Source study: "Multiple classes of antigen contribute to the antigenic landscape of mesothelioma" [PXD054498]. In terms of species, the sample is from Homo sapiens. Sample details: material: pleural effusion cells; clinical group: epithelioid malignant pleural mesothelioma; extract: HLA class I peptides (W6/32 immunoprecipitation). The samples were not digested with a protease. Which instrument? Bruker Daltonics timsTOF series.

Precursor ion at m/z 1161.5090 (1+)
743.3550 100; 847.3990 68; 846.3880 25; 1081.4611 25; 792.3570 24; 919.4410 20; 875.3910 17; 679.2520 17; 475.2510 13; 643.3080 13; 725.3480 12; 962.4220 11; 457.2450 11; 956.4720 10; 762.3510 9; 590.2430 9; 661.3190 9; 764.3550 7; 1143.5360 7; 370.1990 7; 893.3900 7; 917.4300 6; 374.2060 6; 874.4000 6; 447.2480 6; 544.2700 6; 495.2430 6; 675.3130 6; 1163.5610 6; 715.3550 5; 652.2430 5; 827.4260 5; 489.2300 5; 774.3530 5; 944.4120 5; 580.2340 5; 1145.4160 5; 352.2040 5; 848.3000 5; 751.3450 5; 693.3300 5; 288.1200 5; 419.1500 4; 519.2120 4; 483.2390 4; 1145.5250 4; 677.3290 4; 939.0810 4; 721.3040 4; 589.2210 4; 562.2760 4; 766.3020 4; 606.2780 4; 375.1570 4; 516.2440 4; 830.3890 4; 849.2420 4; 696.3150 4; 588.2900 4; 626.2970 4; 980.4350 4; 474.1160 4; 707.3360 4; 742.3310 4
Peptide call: DTAMPYLTSY
Assignment confidence: 99%
Modified residues: none
Precursor error: -3.7 ppm
Cleavages seen: 6 of 9
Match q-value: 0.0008
From protein: YTH domain-containing family protein 2 (YTHDF2, Q9Y5A9)
Location: 80-89
Organism: Homo sapiens
Residues whose order the peaks leave open: D1-A3, P5-Y6
Annotated peaks:
743.3550 100 "y6"; 847.3990 68 "n/a"; 846.3880 25 "n/a"; 1081.4611 25 "n/a"; 792.3570 24 "b7"; 919.4410 20 "n/a"; 875.3910 17 "b8-H2O"; 679.2520 17 "b6"; 475.2510 13 "int. PYLT"; 643.3080 13 "n/a"; 725.3480 12 "y6-H2O"; 962.4220 11 "b9-H2O"; 457.2450 11 "n/a"; 956.4720 10 "n/a"; 762.3510 9 "n/a"; 590.2430 9 "n/a"; 661.3190 9 "n/a"; 764.3550 7 "a7"; 1143.5360 7 "parent-H2O"; 370.1990 7 "n/a"; 893.3900 7 "b8"; 917.4300 6 "n/a"; 374.2060 6 "int. PYL"; 874.4000 6 "y7"; 447.2480 6 "n/a"; 544.2700 6 "n/a"; 495.2430 6 "n/a"; 675.3130 6 "n/a"; 1163.5610 6 "n/a"; 715.3550 5 "n/a"; 652.2430 5 "n/a"; 827.4260 5 "n/a"; 489.2300 5 "n/a"; 774.3530 5 "b7-H2O"; 944.4120 5 "n/a"; 580.2340 5 "n/a"; 1145.4160 5 "n/a"; 352.2040 5 "n/a"; 848.3000 5 "n/a"; 751.3450 5 "n/a"; 693.3300 5 "n/a"; 288.1200 5 "b3"; 419.1500 4 "b4"; 519.2120 4 "n/a"; 483.2390 4 "y4"; 1145.5250 4 "n/a"; 677.3290 4 "n/a"; 939.0810 4 "n/a"; 721.3040 4 "n/a"; 589.2210 4 "n/a"; 562.2760 4 "int. PYLTS"; 766.3020 4 "n/a"; 606.2780 4 "n/a"; 375.1570 4 "n/a"; 516.2440 4 "n/a"; 830.3890 4 "n/a"; 849.2420 4 "n/a"; 696.3150 4 "n/a"; 588.2900 4 "n/a"; 626.2970 4 "n/a"; 980.4350 4 "b9"; 474.1160 4 "n/a"; 707.3360 4 "n/a"; 742.3310 4 "n/a"